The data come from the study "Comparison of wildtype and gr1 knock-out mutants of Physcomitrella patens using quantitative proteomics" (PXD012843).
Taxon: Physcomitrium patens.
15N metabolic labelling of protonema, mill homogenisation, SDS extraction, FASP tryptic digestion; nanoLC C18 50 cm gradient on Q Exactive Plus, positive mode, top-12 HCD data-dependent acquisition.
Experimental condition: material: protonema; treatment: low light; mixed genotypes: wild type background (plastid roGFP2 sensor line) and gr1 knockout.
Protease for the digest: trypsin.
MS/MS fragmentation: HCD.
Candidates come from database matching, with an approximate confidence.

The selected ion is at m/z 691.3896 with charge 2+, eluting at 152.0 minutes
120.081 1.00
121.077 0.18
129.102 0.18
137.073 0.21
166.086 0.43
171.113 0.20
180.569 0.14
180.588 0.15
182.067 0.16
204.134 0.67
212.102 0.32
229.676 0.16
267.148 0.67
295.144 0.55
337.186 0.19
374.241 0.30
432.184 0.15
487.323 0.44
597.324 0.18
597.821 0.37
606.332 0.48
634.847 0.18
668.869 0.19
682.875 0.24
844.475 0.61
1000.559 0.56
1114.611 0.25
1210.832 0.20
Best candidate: LGPNGVEEVLGLGK 99%
Elemental formula: C61H104N16O20
Calculated monoisotopic mass: 1380.7613 Da
Mass error: +2.4 ppm
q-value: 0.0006
Source protein: Malate dehydrogenase (LOC112290003, A0A2K1JPZ2)
Protein positions: 301-314
Taxon: Physcomitrium patens
Measured neutral mass: 1380.765 Da
Residues whose order the peaks leave open: G5-V6, E7-V9, G11-L12, G13-K14
Peak identities: 204.134 -> y2+; 844.475 -> y8+; 1000.559 -> y10+; 606.332 -> y12++; 487.323 -> y5+; 597.821 -> y12-NH3++; 212.102 -> internal-PN; 374.241 -> y4+; 1114.611 -> y11+; 682.875 -> p-NH3++; 171.113 -> b2+; 129.102 -> y1-H2O+; 634.847 -> y13++; 597.324 -> y12-H2O++